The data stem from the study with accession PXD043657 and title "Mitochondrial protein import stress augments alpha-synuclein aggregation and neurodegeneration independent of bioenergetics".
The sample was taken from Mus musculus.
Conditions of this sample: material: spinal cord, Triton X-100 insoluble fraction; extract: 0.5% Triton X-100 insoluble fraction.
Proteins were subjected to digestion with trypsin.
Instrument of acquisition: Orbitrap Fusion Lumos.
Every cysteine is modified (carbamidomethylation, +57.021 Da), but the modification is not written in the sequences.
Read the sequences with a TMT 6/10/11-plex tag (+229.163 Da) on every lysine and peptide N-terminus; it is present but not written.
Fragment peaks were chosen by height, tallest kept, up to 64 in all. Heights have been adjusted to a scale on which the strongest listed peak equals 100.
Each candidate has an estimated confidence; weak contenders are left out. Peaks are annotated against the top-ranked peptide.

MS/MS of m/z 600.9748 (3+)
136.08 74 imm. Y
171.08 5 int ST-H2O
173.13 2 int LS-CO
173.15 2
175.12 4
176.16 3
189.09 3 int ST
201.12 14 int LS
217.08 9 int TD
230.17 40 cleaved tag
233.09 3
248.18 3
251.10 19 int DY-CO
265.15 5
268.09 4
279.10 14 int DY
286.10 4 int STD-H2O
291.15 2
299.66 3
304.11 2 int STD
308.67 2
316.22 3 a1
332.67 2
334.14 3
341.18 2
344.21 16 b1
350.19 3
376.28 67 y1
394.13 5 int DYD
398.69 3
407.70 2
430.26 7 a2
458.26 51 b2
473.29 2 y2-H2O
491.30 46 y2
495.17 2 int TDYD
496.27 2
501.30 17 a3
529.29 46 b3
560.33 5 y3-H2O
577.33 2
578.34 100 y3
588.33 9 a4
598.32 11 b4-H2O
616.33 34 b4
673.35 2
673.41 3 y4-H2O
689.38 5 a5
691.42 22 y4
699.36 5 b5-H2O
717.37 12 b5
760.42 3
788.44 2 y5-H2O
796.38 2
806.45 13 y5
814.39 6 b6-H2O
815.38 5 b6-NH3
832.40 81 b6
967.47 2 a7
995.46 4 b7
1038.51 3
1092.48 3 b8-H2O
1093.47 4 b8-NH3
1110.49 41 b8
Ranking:
  NNASTDYDLSDK: very strong
Modified residues: only the fixed ones
Elemental formula: C70[13C]8H123N17[15N]2O29
Matched intensity: 93%
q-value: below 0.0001
Measured neutral mass: 1799.903 Da
Order not fixed by the main ion series: none